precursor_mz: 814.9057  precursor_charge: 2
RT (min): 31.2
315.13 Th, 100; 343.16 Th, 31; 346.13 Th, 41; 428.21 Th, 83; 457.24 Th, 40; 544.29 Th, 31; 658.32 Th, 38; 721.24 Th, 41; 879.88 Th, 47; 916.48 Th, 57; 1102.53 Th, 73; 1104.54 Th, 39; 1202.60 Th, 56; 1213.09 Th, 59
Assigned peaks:
y3: 457.24
y9: 1102.53
b3: 315.13
b4: 428.21
b6: 658.32
Ranked matches: {"(cam)-DAALVMDVVNSFYK": "35%"}

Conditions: In terms of species, the sample is from Pythium sp. PV So7. The sample: strain: Pi-S; material: cell-free culture filtrate; medium: Sabouraud dextrose broth; time: 7 days; treatment: 37 °C (body temperature). Digestion of the proteins employed trypsin. The spectra were recorded on Bruker Daltonics micrOTOF series.